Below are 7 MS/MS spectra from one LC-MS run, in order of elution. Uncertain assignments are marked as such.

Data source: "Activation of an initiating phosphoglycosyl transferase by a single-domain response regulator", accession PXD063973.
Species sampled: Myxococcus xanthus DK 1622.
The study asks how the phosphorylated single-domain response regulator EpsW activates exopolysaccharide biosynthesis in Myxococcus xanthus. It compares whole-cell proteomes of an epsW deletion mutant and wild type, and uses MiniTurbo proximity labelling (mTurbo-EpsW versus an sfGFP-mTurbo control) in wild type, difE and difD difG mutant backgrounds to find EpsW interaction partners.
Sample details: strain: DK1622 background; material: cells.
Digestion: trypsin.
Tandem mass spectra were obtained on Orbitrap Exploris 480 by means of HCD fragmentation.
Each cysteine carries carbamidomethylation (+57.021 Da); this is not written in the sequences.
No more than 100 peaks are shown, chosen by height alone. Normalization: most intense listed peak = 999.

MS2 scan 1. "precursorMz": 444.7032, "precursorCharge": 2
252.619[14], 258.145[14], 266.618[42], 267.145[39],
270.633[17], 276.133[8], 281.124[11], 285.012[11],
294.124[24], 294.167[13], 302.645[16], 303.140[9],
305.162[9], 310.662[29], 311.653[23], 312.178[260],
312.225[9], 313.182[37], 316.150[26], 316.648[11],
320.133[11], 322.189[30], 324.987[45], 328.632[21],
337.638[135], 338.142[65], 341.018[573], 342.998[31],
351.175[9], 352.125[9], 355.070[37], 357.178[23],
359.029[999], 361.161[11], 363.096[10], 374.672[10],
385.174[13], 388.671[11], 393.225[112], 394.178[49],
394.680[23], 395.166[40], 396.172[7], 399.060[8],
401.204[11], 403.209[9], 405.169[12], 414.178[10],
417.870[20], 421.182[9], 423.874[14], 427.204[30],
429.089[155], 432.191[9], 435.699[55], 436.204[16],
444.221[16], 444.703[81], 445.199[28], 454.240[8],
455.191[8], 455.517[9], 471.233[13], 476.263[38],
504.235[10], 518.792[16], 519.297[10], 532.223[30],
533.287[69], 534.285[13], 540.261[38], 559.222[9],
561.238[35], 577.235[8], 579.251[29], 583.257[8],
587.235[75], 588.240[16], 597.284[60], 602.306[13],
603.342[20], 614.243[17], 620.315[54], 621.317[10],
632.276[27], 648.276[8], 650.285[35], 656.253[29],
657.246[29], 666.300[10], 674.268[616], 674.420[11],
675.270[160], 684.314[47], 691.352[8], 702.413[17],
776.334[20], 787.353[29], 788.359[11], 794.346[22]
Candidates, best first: {"TLSCDHR": "98%"}
Elemental formula: C34H57N13O13S | Backbone bonds with an ion: 5 of 6 | Taxon: Myxococcus xanthus | Precursor neutral mass: 887.392 Da | Order not fixed by the main ion series: H6-R7
Fragment annotation: y4++ = 294.124 | y2-H2O = 294.167 | y2 = 312.178 | y2 isotope = 313.182 | y5-H2O++ = 328.632 | y5++ = 337.638 | y5++ isotope = 338.142 | int(SCD) = 363.096 | y6-H2O++ = 385.174 | y6++ = 394.178 | y6++ isotope = 394.680 | y3 = 427.204 | prec-H2O++ = 435.699 | prec-H2O++ isotope = 436.204 | prec++ = 444.703 | b5-H2O = 559.222 | b5 = 577.235 | y4 = 587.235 | y4 isotope = 588.240 | y5-H2O = 656.253 | y5-NH3 = 657.246 | y5 = 674.268 | y5 isotope = 675.270 | y6 = 787.353 | y6 isotope = 788.359

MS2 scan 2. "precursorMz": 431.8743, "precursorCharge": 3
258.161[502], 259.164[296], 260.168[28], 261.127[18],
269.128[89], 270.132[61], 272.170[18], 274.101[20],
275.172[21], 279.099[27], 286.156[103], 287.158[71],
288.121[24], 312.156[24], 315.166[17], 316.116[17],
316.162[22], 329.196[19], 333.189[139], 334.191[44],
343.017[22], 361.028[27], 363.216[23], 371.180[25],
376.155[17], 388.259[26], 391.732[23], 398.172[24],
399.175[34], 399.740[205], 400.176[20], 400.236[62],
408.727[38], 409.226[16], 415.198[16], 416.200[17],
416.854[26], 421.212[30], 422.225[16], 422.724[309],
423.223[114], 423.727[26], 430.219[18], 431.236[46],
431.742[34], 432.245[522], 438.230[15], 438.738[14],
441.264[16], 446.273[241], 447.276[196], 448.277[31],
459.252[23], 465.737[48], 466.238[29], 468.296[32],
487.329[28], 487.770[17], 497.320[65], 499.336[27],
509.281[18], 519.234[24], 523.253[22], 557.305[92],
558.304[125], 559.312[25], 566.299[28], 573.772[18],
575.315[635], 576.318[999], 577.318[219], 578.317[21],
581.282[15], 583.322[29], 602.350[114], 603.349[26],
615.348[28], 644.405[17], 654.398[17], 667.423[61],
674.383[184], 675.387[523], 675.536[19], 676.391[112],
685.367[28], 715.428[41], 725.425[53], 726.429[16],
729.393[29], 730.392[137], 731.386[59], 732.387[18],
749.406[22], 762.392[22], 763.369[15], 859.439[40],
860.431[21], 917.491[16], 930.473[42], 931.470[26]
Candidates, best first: {"FTDAEFDHLAK": "90%"}
Elemental formula: C59H84N14O19 | Backbone bonds with an ion: 7 of 10 | Taxon: Myxococcus xanthus | Precursor neutral mass: 1292.601 Da | Order not fixed by the main ion series: H8-K11
Fragment annotation: y7-H2O++ = 421.212 | y7++ = 430.219 | y8++ = 465.737 | y8++ isotope = 466.238 | y4 = 468.296 | y9++ = 523.253 | y5-NH3 = 566.299 | y10++ = 573.772 | y5 = 583.322 | y6 = 730.392 | y7 = 859.439 | y8 = 930.473 | y8 isotope = 931.470

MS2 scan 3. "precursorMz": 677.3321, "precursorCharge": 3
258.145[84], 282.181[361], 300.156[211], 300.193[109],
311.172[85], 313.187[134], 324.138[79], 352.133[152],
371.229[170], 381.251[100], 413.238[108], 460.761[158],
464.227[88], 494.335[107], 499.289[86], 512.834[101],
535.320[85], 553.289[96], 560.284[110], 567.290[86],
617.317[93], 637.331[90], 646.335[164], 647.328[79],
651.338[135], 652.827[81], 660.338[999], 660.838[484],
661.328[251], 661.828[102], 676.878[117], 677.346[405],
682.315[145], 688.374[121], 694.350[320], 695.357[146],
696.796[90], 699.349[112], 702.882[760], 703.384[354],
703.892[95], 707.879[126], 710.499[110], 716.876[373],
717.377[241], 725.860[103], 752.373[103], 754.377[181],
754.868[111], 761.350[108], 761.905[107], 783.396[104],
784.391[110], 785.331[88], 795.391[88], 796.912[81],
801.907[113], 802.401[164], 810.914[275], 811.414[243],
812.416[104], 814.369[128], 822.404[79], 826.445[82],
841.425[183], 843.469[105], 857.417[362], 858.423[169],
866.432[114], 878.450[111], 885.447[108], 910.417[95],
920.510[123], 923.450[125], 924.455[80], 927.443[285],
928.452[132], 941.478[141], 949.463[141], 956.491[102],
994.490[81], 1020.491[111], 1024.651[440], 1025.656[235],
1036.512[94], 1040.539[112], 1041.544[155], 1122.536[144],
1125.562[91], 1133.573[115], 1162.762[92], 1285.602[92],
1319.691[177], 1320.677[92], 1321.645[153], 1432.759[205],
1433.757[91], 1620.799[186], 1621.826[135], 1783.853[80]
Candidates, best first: {"LSVAQAQQLQHDIMGYMP": "99%"}
Elemental formula: C88H140N24O27S2 | Backbone bonds with an ion: 8 of 17 | Taxon: Myxococcus xanthus | Precursor neutral mass: 2028.974 Da | Order not fixed by the main ion series: L1-V3, A6-Q8, L9-D12, M14-G15, M17-P18
Fragment annotation: int(SVA) = 258.145 | b3-H2O = 282.181 | b3 = 300.193 | int(MGY) = 352.133 | b4 = 371.229 | b5 = 499.289 | b6-NH3 = 553.289 | b12-H2O++ = 651.338 | b12++ = 660.338 | b12++ isotope = 660.838 | b13-H2O++ = 707.879 | b13++ = 716.876 | b13++ isotope = 717.377 | b15-H2O++ = 801.907 | b15-NH3++ = 802.401 | b15++ = 810.914 | b15++ isotope = 811.414 | b8 = 826.445 | b17-NH3++ = 949.463 | b12 = 1319.691 | b13 = 1432.759 | b13 isotope = 1433.757 | b15 = 1620.799 | b16 = 1783.853

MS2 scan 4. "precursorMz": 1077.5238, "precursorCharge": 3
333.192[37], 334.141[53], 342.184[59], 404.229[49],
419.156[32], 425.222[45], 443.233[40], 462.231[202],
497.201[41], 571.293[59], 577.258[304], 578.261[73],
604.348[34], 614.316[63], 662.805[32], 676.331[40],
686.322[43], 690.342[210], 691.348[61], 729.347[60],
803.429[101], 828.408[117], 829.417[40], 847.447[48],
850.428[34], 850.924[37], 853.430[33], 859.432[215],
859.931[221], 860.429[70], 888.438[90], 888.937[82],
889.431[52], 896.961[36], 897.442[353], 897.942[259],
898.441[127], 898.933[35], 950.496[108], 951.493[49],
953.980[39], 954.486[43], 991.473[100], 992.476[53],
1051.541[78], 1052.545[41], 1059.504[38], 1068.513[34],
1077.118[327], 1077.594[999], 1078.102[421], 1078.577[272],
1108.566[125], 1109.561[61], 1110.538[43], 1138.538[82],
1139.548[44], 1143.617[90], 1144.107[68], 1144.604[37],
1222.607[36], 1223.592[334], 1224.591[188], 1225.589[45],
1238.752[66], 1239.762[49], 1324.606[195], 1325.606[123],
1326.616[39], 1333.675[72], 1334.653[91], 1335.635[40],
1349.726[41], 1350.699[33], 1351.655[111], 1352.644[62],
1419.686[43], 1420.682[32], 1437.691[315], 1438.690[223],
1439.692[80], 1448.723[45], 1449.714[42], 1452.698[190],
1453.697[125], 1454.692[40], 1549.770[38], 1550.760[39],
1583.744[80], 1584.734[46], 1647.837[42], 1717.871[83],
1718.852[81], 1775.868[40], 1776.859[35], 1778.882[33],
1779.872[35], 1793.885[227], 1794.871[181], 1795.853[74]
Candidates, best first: {"DVKEQEVYFGEIPLMTQNGTFIIN[Deamidated]GTER as its M+1 isotope": "90%"}
Elemental formula: C143H221N35O48S | Backbone bonds with an ion: 16 of 27 | Taxon: Myxococcus xanthus | Precursor neutral mass: 3229.550 Da (M+1 peak) | Order not fixed by the main ion series: D1-E6, G10-E11, P13-L14, T16-Q17, G25-R28
Fragment annotation: int(FGE) = 334.141 | int(PLM) = 342.184 | int(PLMT) = 443.233 | y4 = 462.231 | int(YFGE) = 497.201 | int(PLMTQ) = 571.293 | y5 = 577.258 | y5 isotope = 578.261 | b11++ = 662.805 | y6 = 690.342 | y6 isotope = 691.348 | b6 = 729.347 | y7 = 803.429 | b7 = 828.408 | b7 isotope = 829.417 | y16-NH3++ = 888.438 | y16-NH3++ isotope = 888.937 | y16-NH3++ 2nd isotope = 889.431 | y16++ = 896.961 | y8 = 950.496 | y8 isotope = 951.493 | b8 = 991.473 | b8 isotope = 992.476 | y9 = 1051.541 | y9 isotope = 1052.545 | y10 = 1108.566 | y10 isotope = 1109.561 | b9 = 1138.538 | b9 isotope = 1139.548 | y11 = 1222.607 | b11 = 1324.606 | b11 isotope = 1325.606 | b11 2nd isotope = 1326.616 | b12-H2O = 1419.686 | b12-H2O isotope = 1420.682 | b12 = 1437.691 | b12 isotope = 1438.690 | b12 2nd isotope = 1439.692 | b14 = 1647.837 | y16-NH3 = 1775.868 | y16-NH3 isotope = 1776.859 | b15 = 1778.882 | b15 isotope = 1779.872

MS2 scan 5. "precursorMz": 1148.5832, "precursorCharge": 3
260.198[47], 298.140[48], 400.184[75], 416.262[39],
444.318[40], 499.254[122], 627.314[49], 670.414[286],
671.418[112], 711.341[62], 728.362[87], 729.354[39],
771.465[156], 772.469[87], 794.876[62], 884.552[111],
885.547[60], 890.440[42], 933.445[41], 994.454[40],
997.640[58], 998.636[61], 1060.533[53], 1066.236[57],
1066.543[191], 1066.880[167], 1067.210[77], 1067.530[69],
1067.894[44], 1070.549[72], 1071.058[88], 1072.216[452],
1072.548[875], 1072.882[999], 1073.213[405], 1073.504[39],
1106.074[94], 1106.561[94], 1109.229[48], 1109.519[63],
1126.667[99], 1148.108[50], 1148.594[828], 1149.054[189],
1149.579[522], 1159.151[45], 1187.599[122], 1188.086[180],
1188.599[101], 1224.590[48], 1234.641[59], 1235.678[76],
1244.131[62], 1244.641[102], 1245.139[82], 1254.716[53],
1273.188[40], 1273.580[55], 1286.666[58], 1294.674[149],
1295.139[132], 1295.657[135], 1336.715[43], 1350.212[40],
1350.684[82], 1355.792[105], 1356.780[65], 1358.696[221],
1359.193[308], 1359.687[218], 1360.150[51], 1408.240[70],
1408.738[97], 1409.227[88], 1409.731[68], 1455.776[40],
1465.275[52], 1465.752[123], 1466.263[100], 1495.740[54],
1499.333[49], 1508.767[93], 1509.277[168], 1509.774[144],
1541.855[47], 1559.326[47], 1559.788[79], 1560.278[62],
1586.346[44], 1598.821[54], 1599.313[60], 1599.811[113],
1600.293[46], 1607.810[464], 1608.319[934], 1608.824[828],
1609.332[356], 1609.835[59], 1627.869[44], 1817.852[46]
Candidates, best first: {"TQPTSNVQTLYAFDVESGQTQELLTPEAILK and a sodium ion in place of a proton (+21.982 Da), position not fixed by the fragments": "90%"}
Taxon: Myxococcus xanthus | Precursor neutral mass: 3442.728 Da
Fragment annotation: y2 = 260.198 | int(PEA) = 298.140 | int(PTSN) = 400.184 | y4 = 444.318 | int(PTSNV) = 499.254 | int(PTSNVQ) = 627.314 | y6 = 670.414 | y6 isotope = 671.418 | b7-NH3 = 711.341 | b7 = 728.362 | y7 = 771.465 | y7 isotope = 772.469 | y8 = 884.552 | y9 = 997.640 | y9 isotope = 998.636 | b10 = 1070.549 | y29+++ = 1072.216 | y29+++ isotope = 1072.548 | y29+++ 2nd isotope = 1072.882 | y29+++ 3rd isotope = 1073.213 | y20++ = 1106.074 | y10 = 1126.667 | y21++ = 1187.599 | y22++ = 1244.131 | y22++ isotope = 1244.641 | y22++ 2nd isotope = 1245.139 | y11 = 1254.716 | b12-H2O = 1286.666 | y23++ = 1294.674 | y12 = 1355.792 | y24++ = 1358.696 | y24++ isotope = 1359.193 | y24++ 2nd isotope = 1359.687 | y25++ = 1408.240 | y25++ isotope = 1408.738 | y26++ = 1465.275 | y27++ = 1508.767 | y27++ isotope = 1509.277 | y27++ 2nd isotope = 1509.774 | y29-H2O++ = 1598.821 | y29-H2O++ isotope = 1599.313 | y29-H2O++ 2nd isotope = 1599.811 | y29++ = 1607.810 | y29++ isotope = 1608.319 | y29++ 2nd isotope = 1608.824 | y29++ 3rd isotope = 1609.332 | y15 = 1627.869

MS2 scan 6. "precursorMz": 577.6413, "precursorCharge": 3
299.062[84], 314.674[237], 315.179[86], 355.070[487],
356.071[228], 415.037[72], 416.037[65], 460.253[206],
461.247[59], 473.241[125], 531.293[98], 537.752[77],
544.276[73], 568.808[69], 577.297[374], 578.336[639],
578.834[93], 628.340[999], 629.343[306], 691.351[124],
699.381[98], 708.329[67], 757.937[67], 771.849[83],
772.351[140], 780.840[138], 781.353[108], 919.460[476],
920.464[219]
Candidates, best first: {"PFLDAFLDLAPAPTSR": "99%"}
Elemental formula: C81H123N19O23 | Backbone bonds with an ion: 8 of 15 | Taxon: Myxococcus xanthus | Precursor neutral mass: 1729.902 Da | Order not fixed by the main ion series: P1-D4, L7-D8, P13-R16
Fragment annotation: y6++ = 314.674 | y6++ isotope = 315.179 | y4 = 460.253 | b4 = 473.241 | y5 = 531.293 | b5 = 544.276 | y6 = 628.340 | y6 isotope = 629.343 | b6 = 691.351 | y7 = 699.381 | b8 = 919.460 | b8 isotope = 920.464

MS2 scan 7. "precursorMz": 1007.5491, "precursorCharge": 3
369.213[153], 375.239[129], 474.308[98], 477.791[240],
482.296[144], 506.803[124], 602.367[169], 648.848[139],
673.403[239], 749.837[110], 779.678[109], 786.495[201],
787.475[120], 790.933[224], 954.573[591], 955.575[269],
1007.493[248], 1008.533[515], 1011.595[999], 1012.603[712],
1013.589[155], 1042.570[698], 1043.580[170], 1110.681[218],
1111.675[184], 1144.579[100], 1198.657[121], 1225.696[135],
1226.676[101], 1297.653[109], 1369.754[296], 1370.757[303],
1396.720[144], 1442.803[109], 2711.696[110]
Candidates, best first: {"ISVSIN[Deamidated]GPLETALVNAAGSDVGPALAQVVTR": "80%", "ISVSINGPLETALVN[Deamidated]AAGSDVGPALAQVVTR": "10%"}
Taxon: Myxococcus xanthus | Precursor neutral mass: 3019.625 Da
Fragment annotation under the best match: b4-H2O = 369.213 | y3 = 375.239 | y4 = 474.308 | y9++ = 477.791 | b5-H2O = 482.296 | y5 = 602.367 | y6 = 673.403 | y7 = 786.495 | y9 = 954.573 | y9 isotope = 955.575 | y10 = 1011.595 | y10 isotope = 1012.603 | y11 = 1110.681 | y11 isotope = 1111.675 | y12 = 1225.696 | y14 = 1369.754 | y14 isotope = 1370.757